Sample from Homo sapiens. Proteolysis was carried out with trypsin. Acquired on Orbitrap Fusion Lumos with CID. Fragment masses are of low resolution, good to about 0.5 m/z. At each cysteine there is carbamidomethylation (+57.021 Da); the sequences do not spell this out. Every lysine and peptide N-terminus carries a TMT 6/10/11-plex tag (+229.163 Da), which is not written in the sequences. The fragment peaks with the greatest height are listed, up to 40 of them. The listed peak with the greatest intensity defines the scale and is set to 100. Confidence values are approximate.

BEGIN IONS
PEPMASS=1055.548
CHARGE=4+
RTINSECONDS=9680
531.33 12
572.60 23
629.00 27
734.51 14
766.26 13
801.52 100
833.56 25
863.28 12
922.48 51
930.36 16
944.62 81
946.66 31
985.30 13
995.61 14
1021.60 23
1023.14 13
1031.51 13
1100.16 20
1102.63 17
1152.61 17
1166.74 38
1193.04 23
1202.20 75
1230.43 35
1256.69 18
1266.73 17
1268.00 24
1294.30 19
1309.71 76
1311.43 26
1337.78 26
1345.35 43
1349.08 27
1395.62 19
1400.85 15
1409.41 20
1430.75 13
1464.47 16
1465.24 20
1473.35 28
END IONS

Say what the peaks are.
531.33 -> y4, 734.51 -> b4, 801.52 -> b12^2 or y18^3, 833.56 -> b5, 922.48 -> y7, 944.62 -> b15^2, 946.66 -> b6, 995.61 -> y14^2, 1021.60 -> y8, 1102.63 -> y16^2, 1152.61 -> y9, 1166.74 -> y17^2, 1202.20 -> y18^2, 1294.30 -> b19^2, 1309.71 -> y20^2, 1337.78 -> b20^2, 1345.35 -> y21^2, 1395.62 -> b21^2, 1409.41 -> y22^2, 1430.75 -> y11, 1464.47 -> y23-H2O^2, 1473.35 -> y23^2

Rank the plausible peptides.
YLEVVLNTLQQASQAQVDKSDYDMVDYLNELR - 99%

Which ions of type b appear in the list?
b4, b5, b6, b15, b19, b20 and b21.